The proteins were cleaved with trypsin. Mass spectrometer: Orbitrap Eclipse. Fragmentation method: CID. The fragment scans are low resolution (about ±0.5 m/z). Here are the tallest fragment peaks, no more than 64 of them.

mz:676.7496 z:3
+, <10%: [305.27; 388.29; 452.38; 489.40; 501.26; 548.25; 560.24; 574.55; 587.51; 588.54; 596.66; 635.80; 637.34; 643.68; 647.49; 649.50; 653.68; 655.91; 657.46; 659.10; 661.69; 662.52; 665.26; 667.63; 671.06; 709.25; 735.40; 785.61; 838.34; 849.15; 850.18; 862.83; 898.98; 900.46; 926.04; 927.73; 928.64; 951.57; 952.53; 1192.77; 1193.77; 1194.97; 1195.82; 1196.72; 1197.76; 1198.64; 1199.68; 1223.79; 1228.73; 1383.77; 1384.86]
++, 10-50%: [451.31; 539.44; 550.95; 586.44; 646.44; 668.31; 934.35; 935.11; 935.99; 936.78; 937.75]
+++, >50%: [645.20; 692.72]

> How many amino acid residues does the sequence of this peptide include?
The peptide is 10 residues long.

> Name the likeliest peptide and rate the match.
[TMTpro]-PGTDYLK[TMTpro]PPK[TMTpro], probability 99%

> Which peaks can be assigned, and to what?
451.31 -> y1 | 452.38 -> y1 iso1 | 539.44 -> y4^2 | 548.25 -> y2 | 560.24 -> b3 | 645.20 -> y3 | 657.46 -> b4-H2O | 692.72 -> b7^2 | 785.61 -> y8^2 | 838.34 -> b5 | 951.57 -> b6 | 1383.77 -> b7

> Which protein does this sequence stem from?
Arginase-1 (Arg1, Q61176), residues 314 to 323.

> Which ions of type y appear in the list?
y1, y2, y3, y4 and y8.

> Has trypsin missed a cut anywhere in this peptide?
Missed sites: 0.

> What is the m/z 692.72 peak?
m/z 692.72 is due to b7^2, that is, the first 7 residues (PGTDYLK), charge 2+.